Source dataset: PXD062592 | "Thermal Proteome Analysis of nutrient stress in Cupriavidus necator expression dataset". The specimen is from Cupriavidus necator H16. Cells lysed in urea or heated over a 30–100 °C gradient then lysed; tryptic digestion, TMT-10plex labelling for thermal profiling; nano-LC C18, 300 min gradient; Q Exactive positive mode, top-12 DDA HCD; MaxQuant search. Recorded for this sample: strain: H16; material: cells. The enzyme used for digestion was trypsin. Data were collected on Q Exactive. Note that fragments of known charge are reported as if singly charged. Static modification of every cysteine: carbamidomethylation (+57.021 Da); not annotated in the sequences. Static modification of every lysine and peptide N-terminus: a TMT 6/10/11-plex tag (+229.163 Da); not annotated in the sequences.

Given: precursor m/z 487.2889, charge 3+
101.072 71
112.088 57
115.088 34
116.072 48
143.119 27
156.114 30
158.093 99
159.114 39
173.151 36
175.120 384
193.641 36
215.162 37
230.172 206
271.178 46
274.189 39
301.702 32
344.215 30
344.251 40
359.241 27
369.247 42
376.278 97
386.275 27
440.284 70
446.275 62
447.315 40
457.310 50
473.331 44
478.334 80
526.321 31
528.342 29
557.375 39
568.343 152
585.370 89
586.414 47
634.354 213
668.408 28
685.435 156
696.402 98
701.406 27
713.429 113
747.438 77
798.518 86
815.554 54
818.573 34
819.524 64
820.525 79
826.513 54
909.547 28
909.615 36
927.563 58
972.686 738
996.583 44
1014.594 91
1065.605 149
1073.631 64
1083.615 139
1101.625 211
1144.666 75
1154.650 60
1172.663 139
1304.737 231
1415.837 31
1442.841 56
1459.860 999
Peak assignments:
101.07	imm(Q)
112.09	imm(R-NH3)
158.09	y1-NH3
175.12	y1
193.64	b1²⁺
230.17	tag ion
271.18	y2-NH3
359.24	y3
386.28	b1
440.28	b2-NH3
446.28	y4
457.31	b2
557.38	a3
568.34	b3-NH3
585.37	b3
634.35	y6
685.44	a4
696.40	b4-NH3
713.43	b4
747.44	y7
798.52	a5
826.51	b5
909.55	b6-H2O
927.56	b6
996.58	b7-H2O
1014.59	b7
1073.63	a8
1083.62	b8-H2O
1101.63	b8
1144.67	a9
1154.65	b9-H2O
1172.66	b9
1459.86	prec
Possible peptides: {"RAQQLTSSAIR": "99%"}
PTMs: only the fixed ones; Elemental formula: C58[13C]4H111N20[15N]O19; Bonds covered: 10 of 10; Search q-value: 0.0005